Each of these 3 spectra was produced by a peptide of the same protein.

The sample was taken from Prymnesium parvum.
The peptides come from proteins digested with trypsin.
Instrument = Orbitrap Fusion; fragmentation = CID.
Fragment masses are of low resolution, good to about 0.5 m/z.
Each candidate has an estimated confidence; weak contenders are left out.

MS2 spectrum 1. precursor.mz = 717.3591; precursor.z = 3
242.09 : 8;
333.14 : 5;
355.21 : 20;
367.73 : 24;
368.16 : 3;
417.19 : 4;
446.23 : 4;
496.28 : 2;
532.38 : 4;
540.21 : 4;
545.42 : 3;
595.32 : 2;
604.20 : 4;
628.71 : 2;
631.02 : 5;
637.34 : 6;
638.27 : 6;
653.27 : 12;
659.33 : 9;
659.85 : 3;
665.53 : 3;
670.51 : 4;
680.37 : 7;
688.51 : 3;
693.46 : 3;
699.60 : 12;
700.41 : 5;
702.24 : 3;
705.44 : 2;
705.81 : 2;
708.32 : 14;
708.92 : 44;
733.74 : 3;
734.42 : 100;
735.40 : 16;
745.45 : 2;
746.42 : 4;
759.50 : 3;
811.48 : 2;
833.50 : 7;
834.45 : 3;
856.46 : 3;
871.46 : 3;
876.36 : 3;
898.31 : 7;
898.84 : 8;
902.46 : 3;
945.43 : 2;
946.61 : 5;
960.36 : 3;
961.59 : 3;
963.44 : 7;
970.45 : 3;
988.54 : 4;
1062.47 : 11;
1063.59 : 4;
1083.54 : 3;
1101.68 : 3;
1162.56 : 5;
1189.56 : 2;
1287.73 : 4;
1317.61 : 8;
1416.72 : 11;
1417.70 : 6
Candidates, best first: {"LQIPGETYTDAQVPPTTYR": 0.99}
Annotation:
- y6, 734.42
- b13(2+), 708.92
- y6(2+), 367.73
- b3, 355.21
- y6 iso1, 735.40
- b13, 1416.72
- b12(2+), 659.33
- b2, 242.09
- b12, 1317.61
- y7, 833.50
- b6, 638.27
- y5, 637.34
- b13 iso1, 1417.70
- y4, 540.21
- y7(2+), 417.19
- b18(2+), 988.54
- y8, 961.59
- b16(2+), 856.46
- b8, 902.46
- y7 iso1, 834.45
- b11, 1189.56
- b11(2+), 595.32

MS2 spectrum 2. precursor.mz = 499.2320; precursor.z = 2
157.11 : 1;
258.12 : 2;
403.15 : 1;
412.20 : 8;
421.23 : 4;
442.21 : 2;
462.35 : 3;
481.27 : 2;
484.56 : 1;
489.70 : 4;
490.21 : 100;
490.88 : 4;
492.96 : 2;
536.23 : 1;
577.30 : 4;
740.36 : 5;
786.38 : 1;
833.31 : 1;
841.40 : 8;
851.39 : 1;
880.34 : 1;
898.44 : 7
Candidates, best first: {"VGTYDWEK": 0.99}
Annotation:
- precursor-18(2+), 490.21
- y6-18(2+), 412.20
- y6, 841.40
- y7, 898.44
- y5, 740.36
- y4, 577.30
- b4, 421.23
- y3, 462.35
- b2, 157.11
- b5, 536.23
- b7, 851.39

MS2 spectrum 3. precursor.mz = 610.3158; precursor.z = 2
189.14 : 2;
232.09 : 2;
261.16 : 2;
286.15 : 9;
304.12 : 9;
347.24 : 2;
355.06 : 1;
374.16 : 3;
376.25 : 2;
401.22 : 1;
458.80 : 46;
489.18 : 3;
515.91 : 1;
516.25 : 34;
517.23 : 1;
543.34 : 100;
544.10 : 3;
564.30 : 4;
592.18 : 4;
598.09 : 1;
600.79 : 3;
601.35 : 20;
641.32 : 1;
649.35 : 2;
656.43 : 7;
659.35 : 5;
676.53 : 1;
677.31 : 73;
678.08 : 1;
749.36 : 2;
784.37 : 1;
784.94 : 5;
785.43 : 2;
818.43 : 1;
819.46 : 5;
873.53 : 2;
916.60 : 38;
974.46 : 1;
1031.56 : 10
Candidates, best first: {"STDPYIPVTAR": 0.99}
Annotation:
- y5, 543.34
- b6, 677.31
- y8(2+), 458.80
- y8, 916.60
- y9(2+), 516.25
- precursor-18(2+), 601.35
- y9, 1031.56
- b3-18, 286.15
- b3, 304.12
- y6, 656.43
- y7, 819.46
- b6-18, 659.35
- b5, 564.30
- a6, 649.35
- y3, 347.24
- b2, 189.14
- b4, 401.22
- b9, 974.46

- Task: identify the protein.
  PSI domain-containing protein (AB1Y20_002843, A0AB34JA34).